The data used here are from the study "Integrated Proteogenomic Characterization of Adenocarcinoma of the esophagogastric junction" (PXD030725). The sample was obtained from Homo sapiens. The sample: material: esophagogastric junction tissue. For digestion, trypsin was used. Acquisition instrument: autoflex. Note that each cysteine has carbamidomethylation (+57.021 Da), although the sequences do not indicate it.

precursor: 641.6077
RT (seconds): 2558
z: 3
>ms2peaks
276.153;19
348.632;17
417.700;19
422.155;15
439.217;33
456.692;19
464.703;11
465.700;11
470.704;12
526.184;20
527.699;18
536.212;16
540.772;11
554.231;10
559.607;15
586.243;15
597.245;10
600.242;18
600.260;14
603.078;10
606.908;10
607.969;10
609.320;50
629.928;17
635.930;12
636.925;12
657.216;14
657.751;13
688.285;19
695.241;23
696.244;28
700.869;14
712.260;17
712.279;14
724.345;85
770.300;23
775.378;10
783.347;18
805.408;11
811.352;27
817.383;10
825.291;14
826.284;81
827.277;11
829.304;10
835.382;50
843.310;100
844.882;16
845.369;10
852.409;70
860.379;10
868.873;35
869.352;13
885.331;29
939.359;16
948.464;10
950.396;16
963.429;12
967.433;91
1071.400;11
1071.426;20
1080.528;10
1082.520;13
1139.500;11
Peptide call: WN(+0.98)GHTDMIDQDGLYEK
ID confidence: 0.95
Precursor error: -7.3 ppm
Neutral mass: 1921.801 Da
Order not fixed by the main ion series: G3-T5, G12-L13, E15-K16
Annotation:
276.153: y(2)
417.700: y(7)-H2O^2
422.155: b(7)^2
439.217: y(3)
527.699: b(9)-NH3^2
536.212: b(9)^2
540.772: y(9)^2
597.245: b(5)
600.242: b(10)^2
609.320: y(5)
635.930: precursor-NH3^3
657.751: b(11)^2
695.241: b(6)-NH3
712.260: b(6)
724.345: y(6)
811.352: y(14)^2
825.291: b(7)-H2O
826.284: b(7)-NH3
835.382: y(7)-NH3
843.310: b(7)
852.409: y(7)
860.379: y(15)-NH3^2
868.873: y(15)^2
939.359: b(8)-NH3
950.396: y(8)-NH3
967.433: y(8)
1071.426: b(9)
1080.528: y(9)